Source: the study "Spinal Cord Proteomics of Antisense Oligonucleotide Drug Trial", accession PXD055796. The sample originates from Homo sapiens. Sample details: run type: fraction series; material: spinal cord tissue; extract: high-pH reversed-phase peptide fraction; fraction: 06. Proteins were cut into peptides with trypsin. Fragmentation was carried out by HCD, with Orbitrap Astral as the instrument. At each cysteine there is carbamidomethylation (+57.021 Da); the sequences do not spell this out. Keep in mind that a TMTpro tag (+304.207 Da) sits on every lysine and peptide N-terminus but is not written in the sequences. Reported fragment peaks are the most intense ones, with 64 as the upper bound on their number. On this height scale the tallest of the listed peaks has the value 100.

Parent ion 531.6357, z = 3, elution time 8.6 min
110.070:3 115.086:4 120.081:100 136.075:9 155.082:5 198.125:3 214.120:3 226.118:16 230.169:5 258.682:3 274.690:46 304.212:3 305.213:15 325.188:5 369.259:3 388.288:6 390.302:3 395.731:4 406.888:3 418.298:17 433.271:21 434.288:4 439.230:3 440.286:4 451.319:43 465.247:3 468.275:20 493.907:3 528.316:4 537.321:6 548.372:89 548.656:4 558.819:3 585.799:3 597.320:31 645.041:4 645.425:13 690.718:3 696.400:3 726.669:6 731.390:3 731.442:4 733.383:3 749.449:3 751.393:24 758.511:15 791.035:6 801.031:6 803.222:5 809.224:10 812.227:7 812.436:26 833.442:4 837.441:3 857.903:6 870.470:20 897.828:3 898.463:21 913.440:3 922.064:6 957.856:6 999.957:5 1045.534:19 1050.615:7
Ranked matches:
1. YEPGFFPK 0.99
Theoretical neutral mass: 1591.8896 Da; Error: -2.7 ppm; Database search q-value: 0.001; Protein's organism: Homo sapiens; Neutral mass: 1591.885 Da; Order taken from the database: P3-G4
Peak labels: 120.081: imm. F, 136.075: imm. Y, 155.082: int PG, 274.690: y2++, 305.213: tag ion, 440.286: a1, 451.319: y1, 468.275: b1, 548.372: y2, 597.320: b2, 733.383: b4-H2O, 751.393: b4, 870.470: a5, 898.463: b5, 1045.534: b6